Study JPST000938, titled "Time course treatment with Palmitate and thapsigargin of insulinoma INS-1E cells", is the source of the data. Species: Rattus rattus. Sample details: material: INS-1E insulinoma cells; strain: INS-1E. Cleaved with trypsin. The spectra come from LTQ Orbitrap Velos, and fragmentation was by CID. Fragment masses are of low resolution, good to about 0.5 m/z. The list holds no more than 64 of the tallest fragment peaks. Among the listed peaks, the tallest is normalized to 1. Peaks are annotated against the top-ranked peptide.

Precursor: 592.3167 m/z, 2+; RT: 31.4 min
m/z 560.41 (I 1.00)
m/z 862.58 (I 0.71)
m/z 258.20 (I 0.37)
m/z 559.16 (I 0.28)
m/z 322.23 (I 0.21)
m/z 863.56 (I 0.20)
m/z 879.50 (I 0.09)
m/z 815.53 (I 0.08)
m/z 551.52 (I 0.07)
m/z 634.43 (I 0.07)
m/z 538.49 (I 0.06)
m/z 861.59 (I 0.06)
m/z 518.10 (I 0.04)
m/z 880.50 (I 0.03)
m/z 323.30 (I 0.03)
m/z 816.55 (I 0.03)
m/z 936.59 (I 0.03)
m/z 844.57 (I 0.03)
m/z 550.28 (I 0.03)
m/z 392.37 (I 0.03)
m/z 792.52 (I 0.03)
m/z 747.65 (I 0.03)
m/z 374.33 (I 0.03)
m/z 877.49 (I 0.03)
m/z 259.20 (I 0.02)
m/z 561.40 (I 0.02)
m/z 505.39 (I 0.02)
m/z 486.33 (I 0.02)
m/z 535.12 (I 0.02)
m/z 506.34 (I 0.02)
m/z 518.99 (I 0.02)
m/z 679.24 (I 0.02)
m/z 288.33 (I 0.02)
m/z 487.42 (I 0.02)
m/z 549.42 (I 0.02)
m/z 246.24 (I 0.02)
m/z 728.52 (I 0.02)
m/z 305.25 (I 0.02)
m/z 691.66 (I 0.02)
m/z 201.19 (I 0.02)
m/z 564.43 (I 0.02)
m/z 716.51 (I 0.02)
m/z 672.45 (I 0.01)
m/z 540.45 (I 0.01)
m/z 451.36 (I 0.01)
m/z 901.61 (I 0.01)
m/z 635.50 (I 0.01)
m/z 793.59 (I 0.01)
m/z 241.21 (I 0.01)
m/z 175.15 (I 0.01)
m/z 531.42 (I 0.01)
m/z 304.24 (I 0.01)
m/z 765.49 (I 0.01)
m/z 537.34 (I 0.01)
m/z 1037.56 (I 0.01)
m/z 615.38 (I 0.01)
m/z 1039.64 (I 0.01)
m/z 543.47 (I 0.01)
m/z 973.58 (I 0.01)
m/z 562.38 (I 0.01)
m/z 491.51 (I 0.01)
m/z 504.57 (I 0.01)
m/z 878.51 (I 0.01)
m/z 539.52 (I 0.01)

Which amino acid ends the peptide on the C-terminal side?
Arginine, i.e. R.

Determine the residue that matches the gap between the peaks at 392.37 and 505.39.
Subtraction gives 113.02, which matches the residue mass of leucine or isoleucine (L/I) (113.08).

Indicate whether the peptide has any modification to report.
Yes. Reportable: an iTRAQ 8-plex tag on the N-terminus and oxidation on M6.

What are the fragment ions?
y2 322.23, y4 550.28, y6 792.52, b1 392.37, b2 505.39, b3 634.43, b4 747.65, b5 862.58, b5-H2O 844.57, b3 iso1 635.50, y6 iso1 793.59, b5 iso1 863.56

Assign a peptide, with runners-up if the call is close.
(itraq8)-SIELDM(ox)R (99%)